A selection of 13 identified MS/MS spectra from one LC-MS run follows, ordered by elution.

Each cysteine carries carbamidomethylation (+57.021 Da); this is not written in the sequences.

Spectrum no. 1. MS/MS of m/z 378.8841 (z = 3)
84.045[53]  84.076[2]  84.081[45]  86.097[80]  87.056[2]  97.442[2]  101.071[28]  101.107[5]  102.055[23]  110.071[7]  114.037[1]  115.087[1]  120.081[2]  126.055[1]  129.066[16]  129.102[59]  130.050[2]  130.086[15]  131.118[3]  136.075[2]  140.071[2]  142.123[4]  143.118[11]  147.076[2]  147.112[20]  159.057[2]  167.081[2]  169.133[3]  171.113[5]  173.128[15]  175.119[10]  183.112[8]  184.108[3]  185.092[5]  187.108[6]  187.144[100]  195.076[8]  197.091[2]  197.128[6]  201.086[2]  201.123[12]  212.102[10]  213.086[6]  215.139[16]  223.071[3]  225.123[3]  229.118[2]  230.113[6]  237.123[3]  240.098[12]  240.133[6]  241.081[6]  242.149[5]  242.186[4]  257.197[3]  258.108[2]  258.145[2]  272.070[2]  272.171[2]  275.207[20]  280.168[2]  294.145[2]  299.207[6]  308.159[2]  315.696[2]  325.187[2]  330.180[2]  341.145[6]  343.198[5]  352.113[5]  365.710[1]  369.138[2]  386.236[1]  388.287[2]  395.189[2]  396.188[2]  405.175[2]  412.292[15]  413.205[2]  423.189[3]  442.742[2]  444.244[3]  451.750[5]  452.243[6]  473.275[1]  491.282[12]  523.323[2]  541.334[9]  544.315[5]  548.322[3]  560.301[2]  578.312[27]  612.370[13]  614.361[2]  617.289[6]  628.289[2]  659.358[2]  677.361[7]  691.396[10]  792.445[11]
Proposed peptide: TLQTLSSEKK (secure, 99%)
Explained peaks: 147.112 [y1+], 275.207 [y2+], 491.282 [y4+], 578.312 [y5+], 691.396 [y6+], 792.445 [y7+], 215.139 [b2+], 343.198 [b3+], 444.244 [b4+], 129.102 [y1-H2O+], 130.086 [y1-NH3+], 257.197 [y2-H2O+], 386.236 [y3-H2O+], 473.275 [y4-H2O+], 560.301 [y5-H2O+], 451.750 [y8-H2O++], 452.243 [y8-NH3++], 197.128 [b2-H2O+], 325.187 [b3-H2O+], 187.144 [a2+], 84.045 [imm(E-H2O)], 84.081 [imm(K-NH3)], 86.097 [imm(L/I)], 101.071 [imm(Q)], 101.107 [imm(K)], 102.055 [imm(E)]

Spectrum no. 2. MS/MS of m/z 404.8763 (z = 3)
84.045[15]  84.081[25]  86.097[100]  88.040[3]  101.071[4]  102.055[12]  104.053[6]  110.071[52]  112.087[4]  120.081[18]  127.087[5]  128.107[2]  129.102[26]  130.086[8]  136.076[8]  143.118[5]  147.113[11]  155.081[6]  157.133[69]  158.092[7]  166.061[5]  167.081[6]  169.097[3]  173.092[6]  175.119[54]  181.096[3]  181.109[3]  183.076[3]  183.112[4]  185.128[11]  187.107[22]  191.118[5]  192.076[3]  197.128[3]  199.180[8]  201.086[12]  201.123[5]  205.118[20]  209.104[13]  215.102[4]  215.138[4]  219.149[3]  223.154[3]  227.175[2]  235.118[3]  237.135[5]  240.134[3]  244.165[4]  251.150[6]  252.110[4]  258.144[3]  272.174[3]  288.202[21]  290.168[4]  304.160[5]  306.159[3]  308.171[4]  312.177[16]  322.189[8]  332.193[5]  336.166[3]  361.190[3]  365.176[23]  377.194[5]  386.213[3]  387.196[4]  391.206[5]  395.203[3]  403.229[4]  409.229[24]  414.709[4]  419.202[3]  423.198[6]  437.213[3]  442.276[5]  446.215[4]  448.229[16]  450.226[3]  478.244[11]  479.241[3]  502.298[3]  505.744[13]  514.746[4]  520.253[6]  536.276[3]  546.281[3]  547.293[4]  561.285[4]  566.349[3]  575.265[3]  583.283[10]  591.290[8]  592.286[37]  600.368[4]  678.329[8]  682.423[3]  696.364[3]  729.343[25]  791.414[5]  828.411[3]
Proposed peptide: AIEAVHNTAMR (secure, 99%)
Explained peaks: 175.119 [y1+], 306.159 [y2+], 377.194 [y3+], 478.244 [y4+], 592.286 [y5+], 729.343 [y6+], 365.176 [y6++], 828.411 [y7+], 414.709 [y7++], 450.226 [y8++], 514.746 [y9++], 185.128 [b2+], 158.092 [y1-NH3+], 575.265 [y5-NH3+], 505.744 [y9-H2O++], 157.133 [a2+], 155.081 [int TA-H2O], 173.092 [int TA], 183.076 [int EA-H2O], 201.086 [int EA], 237.135 [int VH], 252.110 [int HN], 308.171 [int AVH], 437.213 [int EAVH], 84.045 [imm(E-H2O)], 86.097 [imm(L/I)], 102.055 [imm(E)], 104.053 [imm(M)], 110.071 [imm(H)], 112.087 [imm(R-NH3)]

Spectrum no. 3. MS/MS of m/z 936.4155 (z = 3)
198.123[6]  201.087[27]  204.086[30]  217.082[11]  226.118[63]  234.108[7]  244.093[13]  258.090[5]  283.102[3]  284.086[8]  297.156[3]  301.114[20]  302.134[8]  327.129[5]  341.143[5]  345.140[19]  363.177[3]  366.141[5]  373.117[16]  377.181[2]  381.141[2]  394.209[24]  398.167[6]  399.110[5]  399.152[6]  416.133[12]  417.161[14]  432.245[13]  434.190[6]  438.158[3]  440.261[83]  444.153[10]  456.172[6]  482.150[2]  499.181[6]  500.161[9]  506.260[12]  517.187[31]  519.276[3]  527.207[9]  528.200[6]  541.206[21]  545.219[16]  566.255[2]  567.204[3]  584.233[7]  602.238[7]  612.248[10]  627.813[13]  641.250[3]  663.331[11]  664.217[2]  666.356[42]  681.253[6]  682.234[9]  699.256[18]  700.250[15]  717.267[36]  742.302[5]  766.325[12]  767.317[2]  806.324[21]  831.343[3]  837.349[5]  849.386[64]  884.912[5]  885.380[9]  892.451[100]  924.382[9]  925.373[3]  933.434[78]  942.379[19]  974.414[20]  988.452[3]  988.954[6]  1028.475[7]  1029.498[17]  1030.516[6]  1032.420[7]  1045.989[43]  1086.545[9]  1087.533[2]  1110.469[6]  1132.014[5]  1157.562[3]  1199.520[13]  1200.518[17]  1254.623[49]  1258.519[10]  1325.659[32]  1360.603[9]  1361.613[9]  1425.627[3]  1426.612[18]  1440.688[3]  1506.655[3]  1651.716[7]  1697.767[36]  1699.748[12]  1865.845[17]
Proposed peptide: AETDQGDPQPAPCDAPAGHPEPEPPAR (secure, 99%)
Explained peaks: 440.261 [y4+], 666.356 [y6+], 892.451 [y8+], 1157.562 [y11+], 1254.623 [y12+], 627.813 [y12++], 1325.659 [y13+], 663.331 [y13++], 1440.688 [y14+], 1697.767 [y16+], 849.386 [y16++], 884.912 [y17++], 1865.845 [y18+], 933.434 [y18++], 1045.989 [y20++], 1132.014 [y22++], 201.087 [b2+], 302.134 [b3+], 417.161 [b4+], 545.219 [b5+], 602.238 [b6+], 717.267 [b7+], 942.379 [b9+], 1110.469 [b11+], 988.452 [y19-H2O++], 988.954 [y19-NH3++], 399.152 [b4-H2O+], 527.207 [b5-H2O+], 584.233 [b6-H2O+], 699.256 [b7-H2O+], 198.123 [int PQ-CO], 217.082 [int TD], 226.118 [int PQ], 244.093 [int DQ], 258.090 [int PC], 297.156 [int QPA], 301.114 [int DQG], 327.129 [int TDQ-H2O], 341.143 [int DPQ], 345.140 [int TDQ], 363.177 [int PAGH], 373.117 [int PCD], 394.209 [int PQPA], 398.167 [int QGDP], 444.153 [int APCD], 541.206 [int PAPCD], 612.248 [int PAPCDA]

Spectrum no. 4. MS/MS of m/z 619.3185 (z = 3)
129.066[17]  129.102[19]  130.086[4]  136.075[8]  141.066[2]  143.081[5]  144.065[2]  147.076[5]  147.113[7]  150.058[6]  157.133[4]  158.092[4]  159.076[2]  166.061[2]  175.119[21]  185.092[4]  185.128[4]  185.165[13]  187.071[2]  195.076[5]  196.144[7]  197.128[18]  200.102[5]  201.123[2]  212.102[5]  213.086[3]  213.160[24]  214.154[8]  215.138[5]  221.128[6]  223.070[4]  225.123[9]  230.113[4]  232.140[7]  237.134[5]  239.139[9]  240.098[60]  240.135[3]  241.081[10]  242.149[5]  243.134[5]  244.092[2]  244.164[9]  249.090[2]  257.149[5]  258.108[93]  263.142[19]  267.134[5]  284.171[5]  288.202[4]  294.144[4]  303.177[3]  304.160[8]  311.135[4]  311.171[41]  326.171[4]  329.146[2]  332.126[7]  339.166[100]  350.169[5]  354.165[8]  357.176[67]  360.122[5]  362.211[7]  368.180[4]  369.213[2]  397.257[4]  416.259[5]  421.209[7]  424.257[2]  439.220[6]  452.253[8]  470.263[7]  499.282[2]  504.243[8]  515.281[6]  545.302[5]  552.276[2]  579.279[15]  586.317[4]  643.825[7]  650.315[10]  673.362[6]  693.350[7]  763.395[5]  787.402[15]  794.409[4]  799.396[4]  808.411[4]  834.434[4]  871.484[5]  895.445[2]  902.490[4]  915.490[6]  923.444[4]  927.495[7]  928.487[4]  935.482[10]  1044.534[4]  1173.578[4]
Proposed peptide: QLEAQLEEKNQELQR (probable, 90%)
Explained peaks: 175.119 [y1+], 303.177 [y2+], 416.259 [y3+], 545.302 [y4+], 673.362 [y5+], 787.402 [y6+], 915.490 [y7+], 1044.534 [y8+], 1173.578 [y9+], 242.149 [b2+], 158.092 [y1-NH3+], 799.396 [y13-NH3++], 225.123 [b2-NH3+], 354.165 [b3-NH3+], 552.276 [b5-H2O+], 794.409 [b7-H2O+], 923.444 [b8-H2O+], 214.154 [a2+]

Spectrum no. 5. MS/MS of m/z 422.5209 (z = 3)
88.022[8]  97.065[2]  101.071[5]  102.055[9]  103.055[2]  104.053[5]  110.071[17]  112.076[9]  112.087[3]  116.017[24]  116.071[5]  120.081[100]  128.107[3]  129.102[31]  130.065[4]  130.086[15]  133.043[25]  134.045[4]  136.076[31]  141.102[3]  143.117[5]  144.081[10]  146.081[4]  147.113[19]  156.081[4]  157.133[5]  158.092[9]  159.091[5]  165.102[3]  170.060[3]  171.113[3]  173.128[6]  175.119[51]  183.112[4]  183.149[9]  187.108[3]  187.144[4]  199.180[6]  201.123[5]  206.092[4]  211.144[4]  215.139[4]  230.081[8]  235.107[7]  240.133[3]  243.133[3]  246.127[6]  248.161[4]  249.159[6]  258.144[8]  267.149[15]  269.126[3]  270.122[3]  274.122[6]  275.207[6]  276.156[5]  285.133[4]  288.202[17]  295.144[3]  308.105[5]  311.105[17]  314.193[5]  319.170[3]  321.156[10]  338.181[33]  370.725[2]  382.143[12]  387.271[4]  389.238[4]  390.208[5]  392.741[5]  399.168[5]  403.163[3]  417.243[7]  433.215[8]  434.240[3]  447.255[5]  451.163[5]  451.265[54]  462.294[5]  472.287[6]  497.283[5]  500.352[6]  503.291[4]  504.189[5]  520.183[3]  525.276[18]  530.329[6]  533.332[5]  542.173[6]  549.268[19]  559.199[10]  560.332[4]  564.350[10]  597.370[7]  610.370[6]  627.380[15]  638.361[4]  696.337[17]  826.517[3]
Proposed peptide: YM[+15.9949]ACCLLYR (secure, 99%)
Explained peaks: 175.119 [y1+], 338.181 [y2+], 451.265 [y3+], 564.350 [y4+], 311.105 [b2+], 382.143 [b3+], 542.173 [b4+], 158.092 [y1-NH3+], 321.156 [y2-NH3+], 434.240 [y3-NH3+], 104.053 [imm(M)], 112.087 [imm(R-NH3)], 133.043 [imm(C(cam))], 136.076 [imm(Y)], 134.045 [imm(C(cam)) isotope]

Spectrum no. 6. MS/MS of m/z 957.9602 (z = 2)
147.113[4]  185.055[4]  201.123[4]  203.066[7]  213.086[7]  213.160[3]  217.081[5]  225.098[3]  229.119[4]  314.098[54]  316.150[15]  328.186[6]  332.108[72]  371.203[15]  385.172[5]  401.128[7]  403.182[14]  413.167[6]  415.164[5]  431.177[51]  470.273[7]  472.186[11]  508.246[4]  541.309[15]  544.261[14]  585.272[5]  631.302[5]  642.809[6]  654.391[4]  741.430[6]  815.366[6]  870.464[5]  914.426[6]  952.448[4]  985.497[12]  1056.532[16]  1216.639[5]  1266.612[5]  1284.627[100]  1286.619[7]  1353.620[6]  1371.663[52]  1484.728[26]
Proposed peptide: DSEVLSPMADESLAVSHK (secure, 99%)
Explained peaks: 147.113 [y1+], 371.203 [y3+], 470.273 [y4+], 541.309 [y5+], 654.391 [y6+], 741.430 [y7+], 870.464 [y8+], 985.497 [y9+], 1056.532 [y10+], 1284.627 [y12+], 642.809 [y12++], 1371.663 [y13+], 1484.728 [y14+], 203.066 [b2+], 332.108 [b3+], 431.177 [b4+], 544.261 [b5+], 631.302 [b6+], 1266.612 [y12-H2O+], 185.055 [b2-H2O+], 314.098 [b3-H2O+], 413.167 [b4-H2O+], 403.182 [a4+], 201.123 [int LS], 213.160 [int VL], 217.081 [int SE], 225.098 [int SH], 229.119 [int EV], 316.150 [int SEV], 415.164 [int PMAD]

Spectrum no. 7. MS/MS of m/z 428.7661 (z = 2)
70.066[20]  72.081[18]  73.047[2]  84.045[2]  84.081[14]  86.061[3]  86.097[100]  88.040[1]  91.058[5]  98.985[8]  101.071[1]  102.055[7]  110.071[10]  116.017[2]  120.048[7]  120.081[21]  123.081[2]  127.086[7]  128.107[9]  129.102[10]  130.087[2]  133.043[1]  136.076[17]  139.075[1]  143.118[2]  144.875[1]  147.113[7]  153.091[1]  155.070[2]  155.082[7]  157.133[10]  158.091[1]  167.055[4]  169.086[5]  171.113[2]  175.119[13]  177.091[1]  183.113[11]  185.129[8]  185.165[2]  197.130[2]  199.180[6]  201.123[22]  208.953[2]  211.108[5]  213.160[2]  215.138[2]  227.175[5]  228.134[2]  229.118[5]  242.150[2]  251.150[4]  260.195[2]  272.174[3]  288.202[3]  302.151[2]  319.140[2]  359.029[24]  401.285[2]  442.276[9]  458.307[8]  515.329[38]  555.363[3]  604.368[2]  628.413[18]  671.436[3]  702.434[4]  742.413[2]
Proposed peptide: EVLGGLLR (secure, 99%)
Explained peaks: 175.119 [y1+], 288.202 [y2+], 401.285 [y3+], 458.307 [y4+], 515.329 [y5+], 628.413 [y6+], 229.118 [b2+], 158.091 [y1-NH3+], 211.108 [b2-H2O+], 102.055 [a1+], 201.123 [a2+], 143.118 [int LG-CO], 171.113 [int LG], 185.165 [int VL-CO], 199.180 [int LL-CO], 213.160 [int VL], 227.175 [int LL], 228.134 [int LGG], 72.081 [imm(V)], 84.045 [imm(E-H2O)], 86.097 [imm(L/I)]

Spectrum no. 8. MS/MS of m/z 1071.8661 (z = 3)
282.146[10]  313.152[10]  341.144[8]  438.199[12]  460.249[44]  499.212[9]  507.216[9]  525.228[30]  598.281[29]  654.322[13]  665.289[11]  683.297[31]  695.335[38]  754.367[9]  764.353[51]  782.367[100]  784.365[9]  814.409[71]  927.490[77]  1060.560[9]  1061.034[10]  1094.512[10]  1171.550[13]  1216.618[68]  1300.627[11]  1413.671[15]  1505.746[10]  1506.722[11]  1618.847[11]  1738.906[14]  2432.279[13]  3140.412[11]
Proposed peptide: SPPDQSAVPNTPPSTPVKLEEDLPQEPTSR (probable, 90%)
Explained peaks: 460.249 [y4+], 814.409 [y7+], 927.490 [y8+], 1171.550 [y10+], 1300.627 [y11+], 1413.671 [y12+], 1060.560 [y19++], 2432.279 [y22+], 1216.618 [y22++], 282.146 [b3+], 525.228 [b5+], 683.297 [b7+], 782.367 [b8+], 1094.512 [b11+], 1506.722 [y28-NH3++], 507.216 [b5-H2O+], 665.289 [b7-H2O+], 764.353 [b8-H2O+], 313.152 [int PNT], 341.144 [int PDQ], 438.199 [int PPDQ], 499.212 [int PDQSA], 598.281 [int PDQSAV]

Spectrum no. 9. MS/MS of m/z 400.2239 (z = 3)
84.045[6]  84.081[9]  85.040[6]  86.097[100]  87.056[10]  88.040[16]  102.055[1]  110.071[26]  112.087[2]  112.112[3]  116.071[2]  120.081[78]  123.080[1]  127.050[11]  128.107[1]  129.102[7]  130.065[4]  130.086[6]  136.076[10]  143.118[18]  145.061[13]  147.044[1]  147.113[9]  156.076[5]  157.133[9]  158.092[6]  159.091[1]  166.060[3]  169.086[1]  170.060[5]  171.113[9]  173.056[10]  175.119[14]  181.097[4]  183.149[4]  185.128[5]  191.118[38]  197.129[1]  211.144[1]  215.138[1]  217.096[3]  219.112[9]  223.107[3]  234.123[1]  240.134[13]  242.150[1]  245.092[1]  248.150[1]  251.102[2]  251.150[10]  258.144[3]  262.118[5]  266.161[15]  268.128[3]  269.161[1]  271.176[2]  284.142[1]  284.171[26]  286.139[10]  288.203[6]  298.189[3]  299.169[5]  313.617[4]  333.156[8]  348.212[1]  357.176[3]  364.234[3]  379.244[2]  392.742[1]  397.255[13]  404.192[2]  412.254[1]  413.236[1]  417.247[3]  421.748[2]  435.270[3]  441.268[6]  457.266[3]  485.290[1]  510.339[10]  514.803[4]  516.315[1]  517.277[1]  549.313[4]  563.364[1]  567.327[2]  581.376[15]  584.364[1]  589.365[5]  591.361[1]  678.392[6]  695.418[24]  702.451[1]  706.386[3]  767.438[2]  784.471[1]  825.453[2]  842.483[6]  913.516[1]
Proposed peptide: DGLAFNALIHK (secure, 99%)
Explained peaks: 147.113 [y1+], 284.171 [y2+], 397.255 [y3+], 510.339 [y4+], 581.376 [y5+], 695.418 [y6+], 348.212 [y6++], 842.483 [y7+], 421.748 [y7++], 913.516 [y8+], 457.266 [y8++], 173.056 [b2+], 286.139 [b3+], 357.176 [b4+], 129.102 [y1-H2O+], 130.086 [y1-NH3+], 266.161 [y2-H2O+], 379.244 [y3-H2O+], 678.392 [y6-NH3+], 825.453 [y7-NH3+], 413.236 [y7-NH3++], 268.128 [b3-H2O+], 88.040 [a1+], 145.061 [a2+], 258.144 [a3+], 143.118 [int GL-CO], 157.133 [int LA-CO], 171.113 [int GL], 185.128 [int LA], 191.118 [int AF-CO], 219.112 [int AF], 234.123 [int FN-CO], 242.150 [int GLA], 251.150 [int IH], 262.118 [int FN], 299.169 [int NAL], 333.156 [int AFN], 364.234 [int LIH], 404.192 [int AFNA], 412.254 [int NALI], 435.270 [int ALIH], 84.081 [imm(K-NH3)], 86.097 [imm(L/I)], 87.056 [imm(N)], 110.071 [imm(H)], 120.081 [imm(F)]

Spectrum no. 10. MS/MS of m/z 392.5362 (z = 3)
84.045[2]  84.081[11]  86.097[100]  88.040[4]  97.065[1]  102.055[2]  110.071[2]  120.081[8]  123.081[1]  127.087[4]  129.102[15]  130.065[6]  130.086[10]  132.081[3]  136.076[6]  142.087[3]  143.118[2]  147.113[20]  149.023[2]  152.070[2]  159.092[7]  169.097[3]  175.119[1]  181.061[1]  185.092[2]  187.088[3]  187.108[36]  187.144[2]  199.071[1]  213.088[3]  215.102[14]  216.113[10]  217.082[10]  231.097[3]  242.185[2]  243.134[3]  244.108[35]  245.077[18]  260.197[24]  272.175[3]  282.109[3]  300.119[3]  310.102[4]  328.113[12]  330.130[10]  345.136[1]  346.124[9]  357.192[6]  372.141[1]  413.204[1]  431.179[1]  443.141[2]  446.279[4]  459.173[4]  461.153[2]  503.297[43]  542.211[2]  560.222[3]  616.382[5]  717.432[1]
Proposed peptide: DVDETIGWIK (secure, 99%)
Explained peaks: 147.113 [y1+], 260.197 [y2+], 446.279 [y3+], 503.297 [y4+], 616.382 [y5+], 717.432 [y6+], 215.102 [b2+], 330.130 [b3+], 459.173 [b4+], 560.222 [b5+], 129.102 [y1-H2O+], 130.086 [y1-NH3+], 242.185 [y2-H2O+], 542.211 [b5-H2O+], 88.040 [a1+], 187.108 [a2+], 431.179 [a4+], 213.088 [int ET-H2O], 216.113 [int GW-CO], 217.082 [int DE-CO], 231.097 [int ET], 244.108 [int GW], 245.077 [int DE], 328.113 [int DET-H2O], 346.124 [int DET], 357.192 [int IGW], 84.045 [imm(E-H2O)], 84.081 [imm(K-NH3)], 86.097 [imm(L/I)], 102.055 [imm(E)], 159.092 [imm(W)]

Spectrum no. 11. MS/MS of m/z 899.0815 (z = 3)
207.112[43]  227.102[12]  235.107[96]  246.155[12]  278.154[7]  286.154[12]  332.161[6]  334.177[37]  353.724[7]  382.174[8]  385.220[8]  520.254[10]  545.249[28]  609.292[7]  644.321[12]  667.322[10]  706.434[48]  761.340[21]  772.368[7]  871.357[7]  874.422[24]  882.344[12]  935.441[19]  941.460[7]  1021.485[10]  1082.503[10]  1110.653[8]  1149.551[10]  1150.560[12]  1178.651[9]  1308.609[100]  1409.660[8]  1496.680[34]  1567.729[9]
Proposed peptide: YAVWFGGSM[+15.9949]LASTPEFYQVCHTK (secure, 99%)
Explained peaks: 385.220 [y3+], 545.249 [y4+], 644.321 [y5+], 772.368 [y6+], 935.441 [y7+], 1082.503 [y8+], 1308.609 [y10+], 1409.660 [y11+], 1496.680 [y12+], 1567.729 [y13+], 235.107 [b2+], 334.177 [b3+], 520.254 [b4+], 667.322 [b5+], 207.112 [a2+], 227.102 [int PE], 286.154 [int VW], 332.161 [int M[+15.9949]LA]

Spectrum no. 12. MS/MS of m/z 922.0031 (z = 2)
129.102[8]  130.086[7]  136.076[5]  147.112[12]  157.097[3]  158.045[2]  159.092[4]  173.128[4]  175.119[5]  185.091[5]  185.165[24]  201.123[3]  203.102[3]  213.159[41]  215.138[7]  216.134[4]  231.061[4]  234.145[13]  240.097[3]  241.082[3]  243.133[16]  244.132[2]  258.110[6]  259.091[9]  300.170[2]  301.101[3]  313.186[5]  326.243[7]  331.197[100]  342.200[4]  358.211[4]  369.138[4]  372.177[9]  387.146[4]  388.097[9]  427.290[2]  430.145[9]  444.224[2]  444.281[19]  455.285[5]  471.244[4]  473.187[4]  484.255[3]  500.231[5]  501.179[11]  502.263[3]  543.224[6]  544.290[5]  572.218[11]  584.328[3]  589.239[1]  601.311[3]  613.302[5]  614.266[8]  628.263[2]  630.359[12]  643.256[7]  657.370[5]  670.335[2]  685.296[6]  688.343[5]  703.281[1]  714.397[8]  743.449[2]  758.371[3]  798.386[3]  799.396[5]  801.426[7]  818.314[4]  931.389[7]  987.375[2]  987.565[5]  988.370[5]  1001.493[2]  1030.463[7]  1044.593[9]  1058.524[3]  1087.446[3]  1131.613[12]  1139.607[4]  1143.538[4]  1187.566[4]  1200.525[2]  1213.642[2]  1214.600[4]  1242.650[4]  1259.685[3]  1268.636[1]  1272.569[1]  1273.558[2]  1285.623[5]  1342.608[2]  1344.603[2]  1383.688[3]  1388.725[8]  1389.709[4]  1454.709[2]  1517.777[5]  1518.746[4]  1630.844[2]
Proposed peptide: LVIEEQSGPFIWIPSK (secure, 99%)
Explained peaks: 147.112 [y1+], 234.145 [y2+], 331.197 [y3+], 444.281 [y4+], 630.359 [y5+], 743.449 [y6+], 987.565 [y8+], 1044.593 [y9+], 1131.613 [y10+], 1259.685 [y11+], 1388.725 [y12+], 1630.844 [y14+], 213.159 [b2+], 326.243 [b3+], 455.285 [b4+], 584.328 [b5+], 1213.642 [b11+], 129.102 [y1-H2O+], 130.086 [y1-NH3+], 216.134 [y2-H2O+], 313.186 [y3-H2O+], 1242.650 [y11-NH3+], 185.165 [a2+], 427.290 [a4+], 157.097 [int PS-CO], 185.091 [int PS], 215.138 [int IE-CO], 240.097 [int EQ-H2O], 241.082 [int EE-H2O], 243.133 [int IE], 258.110 [int EQ], 259.091 [int EE], 300.170 [int IW], 342.200 [int VIE], 358.211 [int PFI], 372.177 [int IEE], 471.244 [int VIEE], 484.255 [int WIPS], 500.231 [int IEEQ], 544.290 [int PFIW], 657.370 [int PFIWI], 159.092 [imm(W)]

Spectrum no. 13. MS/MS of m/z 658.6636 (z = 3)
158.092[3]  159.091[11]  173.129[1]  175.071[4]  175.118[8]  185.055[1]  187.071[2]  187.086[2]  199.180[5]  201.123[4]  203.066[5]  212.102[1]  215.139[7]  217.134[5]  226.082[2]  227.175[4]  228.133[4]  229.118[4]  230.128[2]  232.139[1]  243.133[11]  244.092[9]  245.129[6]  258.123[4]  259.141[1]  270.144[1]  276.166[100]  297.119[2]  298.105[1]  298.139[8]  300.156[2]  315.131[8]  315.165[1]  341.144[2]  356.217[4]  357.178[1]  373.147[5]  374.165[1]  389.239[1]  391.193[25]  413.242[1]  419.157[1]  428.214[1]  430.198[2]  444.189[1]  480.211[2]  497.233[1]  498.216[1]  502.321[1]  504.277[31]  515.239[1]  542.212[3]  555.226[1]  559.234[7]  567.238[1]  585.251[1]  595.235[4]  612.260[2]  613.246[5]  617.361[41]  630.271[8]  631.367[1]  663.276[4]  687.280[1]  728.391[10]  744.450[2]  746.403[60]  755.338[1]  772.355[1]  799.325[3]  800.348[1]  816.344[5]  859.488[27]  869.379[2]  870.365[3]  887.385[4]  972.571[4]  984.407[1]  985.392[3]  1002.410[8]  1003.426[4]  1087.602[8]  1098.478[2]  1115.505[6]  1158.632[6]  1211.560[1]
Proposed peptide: DSLNEAWADLLELLDTR (secure, 99%)
Explained peaks: 175.118 [y1+], 276.166 [y2+], 391.193 [y3+], 504.277 [y4+], 617.361 [y5+], 746.403 [y6+], 859.488 [y7+], 972.571 [y8+], 1087.602 [y9+], 1158.632 [y10+], 203.066 [b2+], 430.198 [b4+], 559.234 [b5+], 630.271 [b6+], 816.344 [b7+], 887.385 [b8+], 1002.410 [b9+], 1115.505 [b10+], 158.092 [y1-NH3+], 259.141 [y2-NH3+], 374.165 [y3-NH3+], 728.391 [y6-H2O+], 185.055 [b2-H2O+], 298.139 [b3-H2O+], 542.212 [b5-NH3+], 612.260 [b6-H2O+], 613.246 [b6-NH3+], 799.325 [b7-NH3+], 869.379 [b8-H2O+], 870.365 [b8-NH3+], 984.407 [b9-H2O+], 985.392 [b9-NH3+], 1098.478 [b10-NH3+], 1211.560 [b11-NH3+], 175.071 [a2+], 173.129 [int SL-CO], 187.071 [int AD], 199.180 [int LL-CO], 201.123 [int SL], 215.139 [int LE-CO], 226.082 [int NE-H2O], 227.175 [int LL], 228.133 [int LN], 229.118 [int DL], 230.128 [int AW-CO], 243.133 [int LE], 244.092 [int NE], 258.123 [int AW], 297.119 [int NEA-H2O], 300.156 [int ADL], 315.131 [int NEA], 315.165 [int SLN], 356.217 [int LLE], 357.178 [int LNE], 413.242 [int ADLL], 428.214 [int LNEA], 444.189 [int AWAD], 159.091 [imm(W)]

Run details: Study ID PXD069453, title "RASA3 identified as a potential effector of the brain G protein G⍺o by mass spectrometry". The sample material stems from Mus musculus. The study asks whether activated Gαo directly binds effector proteins in the brain. Gαo complexes were immunopurified from mouse brain lysates pretreated with GDP or GTPγS, with control IgG immunoprecipitations as negative controls, in triplicate, and analysed by LC-MS/MS to find proteins enriched with active Gαo. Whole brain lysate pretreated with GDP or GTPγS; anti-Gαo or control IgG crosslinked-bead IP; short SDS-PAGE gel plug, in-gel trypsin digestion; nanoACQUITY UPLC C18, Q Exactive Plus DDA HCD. Recorded for this sample: material: whole brain lysate immunoprecipitate; treatment: control IgG IP; extract: gel plug in-gel tryptic digest. The enzyme used for digestion was trypsin. Source instrument: Q Exactive Plus.